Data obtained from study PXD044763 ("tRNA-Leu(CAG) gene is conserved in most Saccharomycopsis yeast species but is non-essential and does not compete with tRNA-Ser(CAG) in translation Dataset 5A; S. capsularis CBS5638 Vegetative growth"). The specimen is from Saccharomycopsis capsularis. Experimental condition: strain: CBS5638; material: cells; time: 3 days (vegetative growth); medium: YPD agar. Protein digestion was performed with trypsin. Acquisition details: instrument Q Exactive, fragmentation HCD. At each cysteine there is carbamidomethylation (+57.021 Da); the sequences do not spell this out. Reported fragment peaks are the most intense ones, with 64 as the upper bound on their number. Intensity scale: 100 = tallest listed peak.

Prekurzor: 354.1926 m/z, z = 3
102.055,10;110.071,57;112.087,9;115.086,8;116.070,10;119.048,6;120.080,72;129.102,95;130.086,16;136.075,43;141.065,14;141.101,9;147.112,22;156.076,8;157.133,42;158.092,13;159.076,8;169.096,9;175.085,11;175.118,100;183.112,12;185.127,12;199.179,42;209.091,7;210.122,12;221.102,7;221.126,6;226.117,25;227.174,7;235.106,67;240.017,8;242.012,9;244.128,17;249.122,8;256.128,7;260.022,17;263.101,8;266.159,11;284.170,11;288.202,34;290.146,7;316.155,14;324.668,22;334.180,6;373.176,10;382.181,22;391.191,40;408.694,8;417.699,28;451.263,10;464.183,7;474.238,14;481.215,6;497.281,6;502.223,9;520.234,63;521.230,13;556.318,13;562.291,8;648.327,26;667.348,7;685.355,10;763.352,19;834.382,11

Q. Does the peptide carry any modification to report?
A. No, none.

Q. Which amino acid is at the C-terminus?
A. Arginine [R].

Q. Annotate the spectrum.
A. y1 175.118; y2 290.146; y3 391.191; y4 520.234; y5 648.327; y5^2 324.668; y6 763.352; y6^2 382.181; y7 834.382; y7^2 417.699; y8^2 474.238; b2 227.174; y1-NH3 158.092; y4-H2O 502.223; y5-NH3^2 316.155; y7-H2O^2 408.694; a2 199.179; imm(E) 102.055; imm(R-NH3) 112.087

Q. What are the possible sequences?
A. {"ILADKETDR": "99%"}